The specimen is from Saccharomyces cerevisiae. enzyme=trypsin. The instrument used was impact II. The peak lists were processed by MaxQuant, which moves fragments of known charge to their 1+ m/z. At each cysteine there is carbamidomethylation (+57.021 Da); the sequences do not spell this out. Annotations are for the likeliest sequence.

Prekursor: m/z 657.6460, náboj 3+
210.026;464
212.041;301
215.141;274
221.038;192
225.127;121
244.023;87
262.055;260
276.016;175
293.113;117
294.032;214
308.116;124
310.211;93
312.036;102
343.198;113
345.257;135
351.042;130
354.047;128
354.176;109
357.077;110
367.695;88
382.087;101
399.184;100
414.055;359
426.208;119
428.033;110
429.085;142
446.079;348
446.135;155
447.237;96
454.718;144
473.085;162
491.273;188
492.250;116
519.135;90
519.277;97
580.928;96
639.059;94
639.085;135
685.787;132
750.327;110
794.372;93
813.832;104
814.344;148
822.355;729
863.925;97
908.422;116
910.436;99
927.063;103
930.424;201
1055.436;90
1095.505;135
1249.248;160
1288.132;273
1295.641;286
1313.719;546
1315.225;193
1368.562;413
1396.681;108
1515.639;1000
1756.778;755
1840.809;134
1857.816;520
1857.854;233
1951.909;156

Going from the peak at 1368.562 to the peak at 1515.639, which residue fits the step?
For a gap of 147.077, the match is phenylalanine (F), with residue mass 147.068.

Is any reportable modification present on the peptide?
The answer is no.

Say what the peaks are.
215.141 [b2], 310.211 [b3-H2O], 343.198 [internal TLQ], 354.176 [y6²⁺], 426.208 [y8²⁺], 454.718 [y9²⁺], 491.273 [y4], 794.372 [y7], 813.832 [y14-NH3²⁺], 822.355 [y14²⁺], 908.422 [y9], 1368.562 [y12], 1515.639 [y13], 1756.778 [y15], 1840.809 [y16-NH3], 1857.854 [y16]

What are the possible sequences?
ITLQFCNWGGSSEGMRK - 99%

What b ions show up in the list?
b2.